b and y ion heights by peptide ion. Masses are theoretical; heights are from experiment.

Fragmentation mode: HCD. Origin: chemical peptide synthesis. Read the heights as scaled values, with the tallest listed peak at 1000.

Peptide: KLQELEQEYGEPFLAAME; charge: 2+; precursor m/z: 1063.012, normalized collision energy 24
[
148.060 (80) <y1+>
279.101 (400) <y2+>
350.138 (180) <y3+>
421.175 (240) <y4+>
499.287 (50) <b4+>
534.259 (120) <y5+>
612.372 (140) <b5+>
674.325 (80) <b11++>
722.851 (140) <b12++>
741.414 (120) <b6+>
778.380 (650) <y7+>
796.386 (280) <b13++>
852.928 (390) <b14++>
869.473 (130) <b7+>
888.446 (980) <b15++>
907.423 (80) <y8+>
923.965 (1000) <b16++>
964.444 (150) <y9+>
989.485 (230) <b17++>
998.515 (230) <b8+>
1127.508 (80) <y10+>
1161.579 (240) <b9+>
1218.600 (50) <b10+>
1347.643 (410) <b11+>
]

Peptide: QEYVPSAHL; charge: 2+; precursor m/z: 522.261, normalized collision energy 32
[
132.102 (20) <y1+>
258.108 (110) <b2+>
262.645 (80) <y5++>
269.161 (300) <y2+>
340.198 (70) <y3+>
421.172 (80) <b3+>
427.230 (60) <y4+>
456.714 (40) <b8++>
520.240 (20) <b4+>
524.283 (1000) <y5+>
623.351 (110) <y6+>
786.414 (120) <y7+>
915.457 (20) <y8+>
]

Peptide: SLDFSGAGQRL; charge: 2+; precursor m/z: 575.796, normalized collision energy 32
[
201.123 (440) <b2+>
288.203 (40) <y2+>
316.150 (650) <b3+>
416.262 (30) <y3+>
463.219 (30) <b4+>
473.283 (260) <y4+>
544.320 (150) <y5+>
550.251 (20) <b5+>
601.342 (690) <y6+>
688.374 (1000) <y7+>
835.442 (490) <y8+>
950.469 (900) <y9+>
]

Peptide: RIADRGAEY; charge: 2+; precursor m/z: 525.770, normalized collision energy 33
[
182.081 (390) <y1+>
270.192 (50) <b2+>
306.682 (270) <b5++>
311.124 (80) <y2+>
341.230 (90) <b3+>
370.712 (110) <b7++>
435.233 (1000) <b8++>
456.257 (870) <b4+>
595.283 (760) <y5+>
710.310 (120) <y6+>
781.348 (530) <y7+>
894.432 (590) <y8+>
]

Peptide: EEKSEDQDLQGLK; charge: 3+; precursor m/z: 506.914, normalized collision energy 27
[
147.113 (210) <y1+>
223.142 (20) <y4++>
259.092 (20) <b2+>
260.197 (60) <y2+>
279.684 (80) <y5++>
317.218 (550) <y3+>
337.198 (20) <y6++>
401.227 (50) <y7++>
445.277 (570) <y4+>
458.740 (10) <y8++>
558.361 (650) <y5+>
603.262 (30) <b5+>
630.825 (170) <y11++>
673.388 (1000) <y6+>
695.346 (40) <y12++>
718.289 (170) <b6+>
801.446 (90) <y7+>
916.473 (40) <y8+>
961.375 (70) <b8+>
]

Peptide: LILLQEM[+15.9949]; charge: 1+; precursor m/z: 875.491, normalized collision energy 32
[
166.053 (350) <y1+>
227.175 (1000) <b2+>
295.096 (290) <y2+>
340.259 (800) <b3+>
423.154 (220) <y3+>
453.344 (130) <b4+>
536.238 (170) <y4+>
581.402 (40) <b5+>
649.323 (40) <y5+>
710.445 (40) <b6+>
]